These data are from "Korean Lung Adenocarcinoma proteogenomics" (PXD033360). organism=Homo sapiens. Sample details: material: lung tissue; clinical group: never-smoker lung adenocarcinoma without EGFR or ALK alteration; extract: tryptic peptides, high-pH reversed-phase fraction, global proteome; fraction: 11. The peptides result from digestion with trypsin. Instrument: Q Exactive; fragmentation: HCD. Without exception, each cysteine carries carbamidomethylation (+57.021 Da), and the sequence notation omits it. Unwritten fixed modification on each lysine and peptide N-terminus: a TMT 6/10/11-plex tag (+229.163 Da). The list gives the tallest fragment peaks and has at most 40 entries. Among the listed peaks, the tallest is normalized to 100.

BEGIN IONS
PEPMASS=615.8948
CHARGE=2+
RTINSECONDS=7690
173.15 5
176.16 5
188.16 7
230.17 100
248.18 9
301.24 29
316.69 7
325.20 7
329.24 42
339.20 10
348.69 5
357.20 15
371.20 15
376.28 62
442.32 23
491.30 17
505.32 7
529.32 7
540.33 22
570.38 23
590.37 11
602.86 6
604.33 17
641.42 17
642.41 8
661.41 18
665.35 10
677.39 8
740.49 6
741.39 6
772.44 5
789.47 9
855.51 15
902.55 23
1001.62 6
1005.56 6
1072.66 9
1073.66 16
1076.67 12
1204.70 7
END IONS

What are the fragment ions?
whole tag at 230.17, a1 at 301.24, b1 at 329.24, y1 at 376.28, b2 at 442.32, y2 at 491.30, b3 at 570.38, y3 at 590.37, b4 at 641.42, y4 at 661.41, b5 at 740.49, y5-NH3 at 772.44, y5 at 789.47, b6 at 855.51, y6 at 902.55

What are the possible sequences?
VLQAVDK, confident

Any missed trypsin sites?
None.

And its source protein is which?
GPN-loop GTPase 2 (GPN2, Q9H9Y4), residues 251 to 257.